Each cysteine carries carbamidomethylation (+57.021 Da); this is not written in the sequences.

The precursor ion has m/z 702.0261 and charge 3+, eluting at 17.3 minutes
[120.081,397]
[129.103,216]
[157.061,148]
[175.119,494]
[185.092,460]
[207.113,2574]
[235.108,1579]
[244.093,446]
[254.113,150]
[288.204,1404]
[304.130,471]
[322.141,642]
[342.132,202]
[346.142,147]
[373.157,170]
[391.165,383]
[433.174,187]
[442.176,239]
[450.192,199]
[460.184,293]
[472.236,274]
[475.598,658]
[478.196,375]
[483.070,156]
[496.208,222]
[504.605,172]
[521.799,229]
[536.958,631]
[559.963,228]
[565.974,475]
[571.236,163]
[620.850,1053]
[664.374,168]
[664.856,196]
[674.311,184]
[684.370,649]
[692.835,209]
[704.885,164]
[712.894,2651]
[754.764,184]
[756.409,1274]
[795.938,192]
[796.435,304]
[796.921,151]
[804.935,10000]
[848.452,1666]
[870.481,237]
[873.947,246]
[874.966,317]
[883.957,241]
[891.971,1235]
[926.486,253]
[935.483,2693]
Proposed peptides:
1. SFSSSPSPSPTPSPHRPPVR, 0.99
PTMs: none | Share of listed intensity explained: 75% | Backbone bonds with an ion: 9 of 19 | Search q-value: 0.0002 | Taxon: Mus musculus | Measured neutral mass: 2103.056 Da | Residues whose order the peaks leave open: S1-F2, P8-S9, P10-T11, P12-V19
Peak identities: 804.935 [y15^2] | 935.483 [y18^2] | 712.894 [y13^2] | 207.113 [a2] | 848.452 [y16^2] | 235.108 [b2] | 756.409 [y14^2] | 891.971 [y17^2] | 620.850 [y11^2] | 322.141 [b3] | 175.119 [y1] | 304.130 [b3-H2O] | 185.092 [int SP] | 120.081 [immonium F] | 391.165 [b4-H2O] | 478.196 [b5-H2O] | 796.435 [y15-H2O^2 isotope] | 926.486 [y18-H2O^2] | 521.799 [y9^2] | 496.208 [b5] | 795.938 [y15-H2O^2]

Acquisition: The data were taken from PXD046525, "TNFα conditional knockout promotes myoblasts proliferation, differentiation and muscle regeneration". Species: Mus musculus. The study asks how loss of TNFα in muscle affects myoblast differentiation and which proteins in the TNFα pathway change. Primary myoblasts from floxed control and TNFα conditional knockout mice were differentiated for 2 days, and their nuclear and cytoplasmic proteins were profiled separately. Sample conditions: material: primary myoblasts; genotype: floxed control (Tnf flox); time: 2 days differentiation; extract: nuclear protein fraction. The proteins had been digested by trypsin. Instrument: Orbitrap Exploris 480, HCD.